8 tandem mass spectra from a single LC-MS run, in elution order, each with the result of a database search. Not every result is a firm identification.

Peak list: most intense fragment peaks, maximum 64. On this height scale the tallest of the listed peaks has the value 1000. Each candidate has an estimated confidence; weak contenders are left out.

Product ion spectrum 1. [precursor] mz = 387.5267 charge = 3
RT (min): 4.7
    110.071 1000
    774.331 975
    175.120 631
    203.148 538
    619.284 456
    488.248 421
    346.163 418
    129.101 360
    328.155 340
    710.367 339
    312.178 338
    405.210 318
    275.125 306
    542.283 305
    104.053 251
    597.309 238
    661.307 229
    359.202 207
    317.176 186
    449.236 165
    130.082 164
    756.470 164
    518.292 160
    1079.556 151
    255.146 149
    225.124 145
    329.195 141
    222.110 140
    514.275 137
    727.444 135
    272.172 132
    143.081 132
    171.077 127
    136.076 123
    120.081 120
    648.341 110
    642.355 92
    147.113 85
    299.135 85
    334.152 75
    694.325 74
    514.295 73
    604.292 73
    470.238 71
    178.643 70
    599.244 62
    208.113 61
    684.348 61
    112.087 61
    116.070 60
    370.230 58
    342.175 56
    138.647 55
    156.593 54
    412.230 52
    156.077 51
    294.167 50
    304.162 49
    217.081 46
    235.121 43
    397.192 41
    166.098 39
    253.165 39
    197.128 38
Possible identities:
- HHAPVMESPR (99%)
Mods: none; Backbone bonds with an ion: 8 of 9
Fragment annotation:
    110.071 1000 imm H
    774.331 975 ?
    175.120 631 y1
    203.148 538 ?
    619.284 456 y5
    488.248 421 y4
    346.163 418 b3
    129.101 360 ?
    328.155 340 b3-H2O
    710.367 339 ?
    312.178 338 ?
    405.210 318 ?
    275.125 306 b2
    542.283 305 b5
    104.053 251 imm M
    597.309 238 ?
    661.307 229 ?
    359.202 207 y3
    317.176 186 ?
    449.236 165 ?
    130.082 164 ?
    756.470 164 ?
    518.292 160 ?
    1079.556 151 ?
    255.146 149 y2-NH3
    225.124 145 ?
    329.195 141 ?
    222.110 140 b4²⁺
    514.275 137 ?
    727.444 135 ?
    272.172 132 y2
    143.081 132 ?
    171.077 127 ?
    136.076 123 ?
    120.081 120 ?
    648.341 110 ?
    642.355 92 ?
    147.113 85 ?
    299.135 85 ?
    334.152 75 ?
    694.325 74 ?
    514.295 73 ?
    604.292 73 ?
    470.238 71 y4-H2O
    178.643 70 ?
    599.244 62 ?
    208.113 61 ?
    684.348 61 ?
    112.087 61 imm R-NH3
    116.070 60 ?
    370.230 58 ?
    342.175 56 y3-NH3
    138.647 55 ?
    156.593 54 ?
    412.230 52 ?
    156.077 51 ?
    294.167 50 ?
    304.162 49 ?
    217.081 46 internal ES
    235.121 43 ?
    397.192 41 ?
    166.098 39 ?
    253.165 39 ?
    197.128 38 internal PV

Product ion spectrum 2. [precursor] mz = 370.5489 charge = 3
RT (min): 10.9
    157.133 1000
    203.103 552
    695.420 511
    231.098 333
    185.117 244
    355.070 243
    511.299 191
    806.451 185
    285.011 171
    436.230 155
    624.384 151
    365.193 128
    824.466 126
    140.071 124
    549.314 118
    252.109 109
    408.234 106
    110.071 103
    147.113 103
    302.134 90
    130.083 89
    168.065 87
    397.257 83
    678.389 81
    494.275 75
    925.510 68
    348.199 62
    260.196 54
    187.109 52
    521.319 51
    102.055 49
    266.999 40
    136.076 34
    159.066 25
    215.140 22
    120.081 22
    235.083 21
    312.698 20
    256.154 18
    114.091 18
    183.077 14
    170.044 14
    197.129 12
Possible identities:
- AITEAINHIK (99%)
Mods: none; Backbone bonds with an ion: 8 of 9
Fragment annotation:
    157.133 1000 a2
    203.103 552 internal TE-CO
    695.420 511 y6
    231.098 333 internal TE
    185.117 244 ?
    355.070 243 ?
    511.299 191 y4
    806.451 185 y7-H2O
    285.011 171 ?
    436.230 155 internal AINH
    624.384 151 y5
    365.193 128 internal INH
    824.466 126 y7
    140.071 124 ?
    549.314 118 ?
    252.109 109 internal NH
    408.234 106 ?
    110.071 103 imm H
    147.113 103 y1
    302.134 90 internal TEA
    130.083 89 ?
    168.065 87 ?
    397.257 83 y3
    678.389 81 y6-NH3
    494.275 75 y4-NH3
    925.510 68 y8
    348.199 62 ?
    260.196 54 y2
    187.109 52 ?
    521.319 51 ?
    102.055 49 imm E
    266.999 40 ?
    136.076 34 ?
    159.066 25 ?
    215.140 22 internal IT
    120.081 22 ?
    235.083 21 ?
    312.698 20 y5²⁺
    256.154 18 y4²⁺
    114.091 18 ?
    183.077 14 ?
    170.044 14 ?
    197.129 12 internal IT-H2O

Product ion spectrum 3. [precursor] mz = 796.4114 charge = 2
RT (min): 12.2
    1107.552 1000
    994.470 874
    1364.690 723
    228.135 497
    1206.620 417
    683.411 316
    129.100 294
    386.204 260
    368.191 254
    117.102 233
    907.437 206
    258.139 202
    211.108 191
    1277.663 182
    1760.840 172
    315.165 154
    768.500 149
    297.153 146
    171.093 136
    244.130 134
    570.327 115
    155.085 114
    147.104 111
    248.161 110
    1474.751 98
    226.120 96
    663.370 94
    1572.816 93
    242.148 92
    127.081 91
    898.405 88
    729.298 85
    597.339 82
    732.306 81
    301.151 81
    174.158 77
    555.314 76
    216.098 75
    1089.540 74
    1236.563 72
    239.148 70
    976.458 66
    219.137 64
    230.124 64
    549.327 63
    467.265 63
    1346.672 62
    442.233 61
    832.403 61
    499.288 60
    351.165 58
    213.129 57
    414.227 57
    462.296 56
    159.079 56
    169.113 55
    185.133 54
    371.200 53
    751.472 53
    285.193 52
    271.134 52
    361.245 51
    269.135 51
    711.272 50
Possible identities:
- VQSAVISDENSTITK (99%)
Mods: none; Backbone bonds with an ion: 11 of 14
Fragment annotation:
    1107.552 1000 y10
    994.470 874 y9
    1364.690 723 y13
    228.135 497 b2
    1206.620 417 y11
    683.411 316 ?
    129.100 294 ?
    386.204 260 b4
    368.191 254 b4-H2O
    117.102 233 ?
    907.437 206 y8
    258.139 202 ?
    211.108 191 b2-NH3
    1277.663 182 y12
    1760.840 172 ?
    315.165 154 b3
    768.500 149 ?
    297.153 146 b3-H2O
    171.093 136 ?
    244.130 134 ?
    570.327 115 ?
    155.085 114 ?
    147.104 111 ?
    248.161 110 y2
    1474.751 98 y14-H2O
    226.120 96 ?
    663.370 94 y6
    1572.816 93 ?
    242.148 92 ?
    127.081 91 ?
    898.405 88 ?
    729.298 85 ?
    597.339 82 ?
    732.306 81 ?
    301.151 81 ?
    174.158 77 ?
    555.314 76 ?
    216.098 75 internal QS
    1089.540 74 y10-H2O
    1236.563 72 ?
    239.148 70 ?
    976.458 66 y9-H2O
    219.137 64 ?
    230.124 64 ?
    549.327 63 y5
    467.265 63 b5-H2O
    1346.672 62 y13-H2O
    442.233 61 ?
    832.403 61 ?
    499.288 60 ?
    351.165 58 ?
    213.129 57 ?
    414.227 57 ?
    462.296 56 y4
    159.079 56 internal SA
    169.113 55 ?
    185.133 54 ?
    371.200 53 ?
    751.472 53 ?
    285.193 52 ?
    271.134 52 ?
    361.245 51 y3
    269.135 51 ?
    711.272 50 ?

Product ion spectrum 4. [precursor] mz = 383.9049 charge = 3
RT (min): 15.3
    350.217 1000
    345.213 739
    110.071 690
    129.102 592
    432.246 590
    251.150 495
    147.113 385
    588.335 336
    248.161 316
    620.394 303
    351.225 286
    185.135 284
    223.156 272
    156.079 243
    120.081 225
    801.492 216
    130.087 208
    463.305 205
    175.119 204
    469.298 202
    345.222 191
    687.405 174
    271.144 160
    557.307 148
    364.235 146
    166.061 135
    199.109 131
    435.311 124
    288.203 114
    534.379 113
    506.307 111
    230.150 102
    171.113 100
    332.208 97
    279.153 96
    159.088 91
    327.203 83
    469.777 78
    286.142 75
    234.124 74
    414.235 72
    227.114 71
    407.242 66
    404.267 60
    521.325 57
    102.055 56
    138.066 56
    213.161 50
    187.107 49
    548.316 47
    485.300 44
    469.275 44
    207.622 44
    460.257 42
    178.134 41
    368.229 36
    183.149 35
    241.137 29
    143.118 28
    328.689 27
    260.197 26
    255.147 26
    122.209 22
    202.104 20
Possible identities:
- VLHIVGVSPTK (99%)
Mods: none; Backbone bonds with an ion: 8 of 10
Fragment annotation:
    350.217 1000 b3
    345.213 739 y3
    110.071 690 imm H
    129.102 592 y1-H2O
    432.246 590 y4
    251.150 495 internal LH
    147.113 385 y1
    588.335 336 y6
    248.161 316 y2
    620.394 303 ?
    351.225 286 ?
    185.135 284 ?
    223.156 272 internal LH-CO
    156.079 243 ?
    120.081 225 ?
    801.492 216 ?
    130.087 208 y1-NH3
    463.305 205 b4
    175.119 204 ?
    469.298 202 ?
    345.222 191 ?
    687.405 174 y7
    271.144 160 ?
    557.307 148 ?
    364.235 146 internal LHI
    166.061 135 ?
    199.109 131 internal PT
    435.311 124 a4
    288.203 114 ?
    534.379 113 ?
    506.307 111 ?
    230.150 102 y2-H2O
    171.113 100 internal PT-CO
    332.208 97 b3-H2O
    279.153 96 ?
    159.088 91 ?
    327.203 83 y3-H2O
    469.777 78 ?
    286.142 75 internal SPT
    234.124 74 ?
    414.235 72 y4-H2O
    227.114 71 ?
    407.242 66 internal HIVG
    404.267 60 ?
    521.325 57 ?
    102.055 56 ?
    138.066 56 ?
    213.161 50 b2
    187.107 49 internal VS
    548.316 47 ?
    485.300 44 ?
    469.275 44 y9²⁺
    207.622 44 y4-H2O²⁺
    460.257 42 ?
    178.134 41 ?
    368.229 36 ?
    183.149 35 ?
    241.137 29 ?
    143.118 28 ?
    328.689 27 ?
    260.197 26 ?
    255.147 26 ?
    122.209 22 ?
    202.104 20 ?

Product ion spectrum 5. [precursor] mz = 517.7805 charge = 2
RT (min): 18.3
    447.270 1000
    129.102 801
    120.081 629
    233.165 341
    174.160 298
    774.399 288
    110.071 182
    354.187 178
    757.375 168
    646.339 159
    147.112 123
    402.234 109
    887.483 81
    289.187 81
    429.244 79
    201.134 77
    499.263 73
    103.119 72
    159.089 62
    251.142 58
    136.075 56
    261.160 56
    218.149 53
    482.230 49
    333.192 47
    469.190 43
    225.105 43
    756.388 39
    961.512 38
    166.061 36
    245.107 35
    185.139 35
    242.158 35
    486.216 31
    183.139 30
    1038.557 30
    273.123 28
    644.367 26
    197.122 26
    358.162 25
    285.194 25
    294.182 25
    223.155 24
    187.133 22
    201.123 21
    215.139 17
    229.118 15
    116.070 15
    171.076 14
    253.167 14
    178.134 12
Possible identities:
- FLQDEIAAK (99%)
Mods: none; Backbone bonds with an ion: 6 of 8
Fragment annotation:
    447.270 1000 ?
    129.102 801 y1-H2O
    120.081 629 imm F
    233.165 341 a2
    174.160 298 ?
    774.399 288 y7
    110.071 182 ?
    354.187 178 ?
    757.375 168 y7-NH3
    646.339 159 y6
    147.112 123 y1
    402.234 109 ?
    887.483 81 y8
    289.187 81 y3
    429.244 79 ?
    201.134 77 ?
    499.263 73 ?
    103.119 72 ?
    159.089 62 ?
    251.142 58 ?
    136.075 56 ?
    261.160 56 b2
    218.149 53 y2
    482.230 49 ?
    333.192 47 ?
    469.190 43 ?
    225.105 43 ?
    756.388 39 y7-H2O
    961.512 38 ?
    166.061 36 ?
    245.107 35 ?
    185.139 35 ?
    242.158 35 ?
    486.216 31 internal LQDE
    183.139 30 ?
    1038.557 30 ?
    273.123 28 ?
    644.367 26 ?
    197.122 26 ?
    358.162 25 internal DEI
    285.194 25 ?
    294.182 25 ?
    223.155 24 ?
    187.133 22 ?
    201.123 21 y2-NH3
    215.139 17 ?
    229.118 15 ?
    116.070 15 ?
    171.076 14 ?
    253.167 14 ?
    178.134 12 ?

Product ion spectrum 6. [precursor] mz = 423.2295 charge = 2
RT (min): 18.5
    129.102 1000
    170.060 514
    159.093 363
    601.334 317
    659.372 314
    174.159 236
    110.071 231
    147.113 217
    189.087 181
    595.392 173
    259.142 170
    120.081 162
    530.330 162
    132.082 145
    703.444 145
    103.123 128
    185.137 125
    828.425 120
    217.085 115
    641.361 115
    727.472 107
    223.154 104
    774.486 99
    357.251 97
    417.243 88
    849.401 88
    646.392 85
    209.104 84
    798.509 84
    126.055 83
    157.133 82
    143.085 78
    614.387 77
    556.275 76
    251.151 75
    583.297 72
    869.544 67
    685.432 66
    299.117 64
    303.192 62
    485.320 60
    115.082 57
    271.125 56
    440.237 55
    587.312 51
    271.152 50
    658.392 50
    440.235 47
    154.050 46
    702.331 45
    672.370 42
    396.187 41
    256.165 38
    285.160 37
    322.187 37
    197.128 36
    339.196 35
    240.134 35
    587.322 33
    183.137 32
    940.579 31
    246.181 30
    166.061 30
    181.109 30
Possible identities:
- WEINGVK (98%)
Mods: none; Backbone bonds with an ion: 5 of 6
Fragment annotation:
    129.102 1000 y1-H2O
    170.060 514 ?
    159.093 363 imm W
    601.334 317 ?
    659.372 314 y6
    174.159 236 ?
    110.071 231 ?
    147.113 217 y1
    189.087 181 ?
    595.392 173 ?
    259.142 170 ?
    120.081 162 ?
    530.330 162 y5
    132.082 145 ?
    703.444 145 ?
    103.123 128 ?
    185.137 125 ?
    828.425 120 ?
    217.085 115 ?
    641.361 115 y6-H2O
    727.472 107 ?
    223.154 104 ?
    774.486 99 ?
    357.251 97 ?
    417.243 88 y4
    849.401 88 ?
    646.392 85 ?
    209.104 84 ?
    798.509 84 ?
    126.055 83 ?
    157.133 82 ?
    143.085 78 ?
    614.387 77 ?
    556.275 76 ?
    251.151 75 ?
    583.297 72 ?
    869.544 67 ?
    685.432 66 ?
    299.117 64 ?
    303.192 62 ?
    485.320 60 ?
    115.082 57 ?
    271.125 56 ?
    440.237 55 ?
    587.312 51 ?
    271.152 50 ?
    658.392 50 ?
    440.235 47 ?
    154.050 46 ?
    702.331 45 ?
    672.370 42 ?
    396.187 41 ?
    256.165 38 ?
    285.160 37 ?
    322.187 37 ?
    197.128 36 ?
    339.196 35 ?
    240.134 35 ?
    587.322 33 ?
    183.137 32 ?
    940.579 31 ?
    246.181 30 y2
    166.061 30 ?
    181.109 30 ?
Looks chimeric with: AHLVFDFHQR (3+, m/z 423.89): 209.104 b2; 322.187 b3; 440.235 y3; 702.331 y5; 849.401 y6

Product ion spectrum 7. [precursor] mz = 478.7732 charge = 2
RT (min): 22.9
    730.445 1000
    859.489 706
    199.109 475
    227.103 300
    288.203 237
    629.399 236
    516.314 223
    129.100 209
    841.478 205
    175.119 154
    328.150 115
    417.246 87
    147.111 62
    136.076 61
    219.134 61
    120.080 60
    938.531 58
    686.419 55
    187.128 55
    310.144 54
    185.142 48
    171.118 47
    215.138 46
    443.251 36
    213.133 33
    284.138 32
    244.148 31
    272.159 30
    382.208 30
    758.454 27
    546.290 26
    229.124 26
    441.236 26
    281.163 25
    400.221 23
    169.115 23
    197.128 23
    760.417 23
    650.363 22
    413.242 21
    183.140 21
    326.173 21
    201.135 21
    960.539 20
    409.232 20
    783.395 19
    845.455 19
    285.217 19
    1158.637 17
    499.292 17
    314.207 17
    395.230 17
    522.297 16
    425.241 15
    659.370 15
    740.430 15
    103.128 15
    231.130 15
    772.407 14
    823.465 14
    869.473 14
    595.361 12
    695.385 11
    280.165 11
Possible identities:
- EPTLVIER (35%)
- EPTIVIER (35%)
- PETLVIER (25%)
Fragment annotation, assuming the first:
    730.445 1000 y6
    859.489 706 ?
    199.109 475 a2
    227.103 300 b2
    288.203 237 ?
    629.399 236 y5
    516.314 223 y4
    129.100 209 ?
    841.478 205 ?
    175.119 154 y1
    328.150 115 b3
    417.246 87 y3
    147.111 62 ?
    136.076 61 ?
    219.134 61 ?
    120.080 60 ?
    938.531 58 ?
    686.419 55 ?
    187.128 55 ?
    310.144 54 ?
    185.142 48 ?
    171.118 47 ?
    215.138 46 internal TL
    443.251 36 ?
    213.133 33 ?
    284.138 32 ?
    244.148 31 ?
    272.159 30 ?
    382.208 30 ?
    758.454 27 ?
    546.290 26 ?
    229.124 26 ?
    441.236 26 b4
    281.163 25 ?
    400.221 23 y3-NH3
    169.115 23 ?
    197.128 23 internal TL-H2O
    760.417 23 ?
    650.363 22 ?
    413.242 21 a4
    183.140 21 ?
    326.173 21 ?
    201.135 21 ?
    960.539 20 ?
    409.232 20 ?
    783.395 19 ?
    845.455 19 ?
    285.217 19 ?
    1158.637 17 ?
    499.292 17 y4-NH3
    314.207 17 internal TLV
    395.230 17 ?
    522.297 16 b5-H2O
    425.241 15 ?
    659.370 15 ?
    740.430 15 ?
    103.128 15 ?
    231.130 15 ?
    772.407 14 ?
    823.465 14 ?
    869.473 14 ?
    595.361 12 ?
    695.385 11 ?
    280.165 11 ?

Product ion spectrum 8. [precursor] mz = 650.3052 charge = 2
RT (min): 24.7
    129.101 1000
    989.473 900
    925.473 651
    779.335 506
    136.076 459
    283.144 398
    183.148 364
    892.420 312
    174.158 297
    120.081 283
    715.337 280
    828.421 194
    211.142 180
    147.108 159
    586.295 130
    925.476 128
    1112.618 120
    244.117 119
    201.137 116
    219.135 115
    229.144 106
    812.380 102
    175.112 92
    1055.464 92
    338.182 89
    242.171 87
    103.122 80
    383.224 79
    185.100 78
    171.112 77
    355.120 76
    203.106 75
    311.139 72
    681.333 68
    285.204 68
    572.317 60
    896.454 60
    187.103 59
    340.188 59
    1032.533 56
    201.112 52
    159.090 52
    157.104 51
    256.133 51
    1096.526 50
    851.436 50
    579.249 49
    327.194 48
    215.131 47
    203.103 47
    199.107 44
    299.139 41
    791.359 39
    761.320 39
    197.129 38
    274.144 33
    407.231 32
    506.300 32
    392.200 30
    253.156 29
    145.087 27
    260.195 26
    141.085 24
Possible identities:
- YFPLEAM(ox)QER (90%)
Mods: oxidation on M7; Backbone bonds with an ion: 3 of 9
Fragment annotation:
    129.101 1000 ?
    989.473 900 y8
    925.473 651 y8-CH4SO
    779.335 506 y6
    136.076 459 imm Y
    283.144 398 a2
    183.148 364 ?
    892.420 312 y7
    174.158 297 ?
    120.081 283 imm F
    715.337 280 y6-CH4SO
    828.421 194 y7-CH4SO
    211.142 180 ?
    147.108 159 ?
    586.295 130 y5-CH4SO
    925.476 128 ?
    1112.618 120 ?
    244.117 119 ?
    201.137 116 ?
    219.135 115 ?
    229.144 106 ?
    812.380 102 ?
    175.112 92 ?
    1055.464 92 ?
    338.182 89 ?
    242.171 87 ?
    103.122 80 ?
    383.224 79 ?
    185.100 78 ?
    171.112 77 ?
    355.120 76 ?
    203.106 75 ?
    311.139 72 b2
    681.333 68 ?
    285.204 68 ?
    572.317 60 ?
    896.454 60 ?
    187.103 59 ?
    340.188 59 internal PLE
    1032.533 56 ?
    201.112 52 ?
    159.090 52 ?
    157.104 51 ?
    256.133 51 ?
    1096.526 50 ?
    851.436 50 ?
    579.249 49 ?
    327.194 48 ?
    215.131 47 ?
    203.103 47 ?
    199.107 44 ?
    299.139 41 ?
    791.359 39 ?
    761.320 39 y6-H2O
    197.129 38 ?
    274.144 33 ?
    407.231 32 ?
    506.300 32 ?
    392.200 30 ?
    253.156 29 ?
    145.087 27 ?
    260.195 26 ?
    141.085 24 ?

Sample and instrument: Digested with trypsin.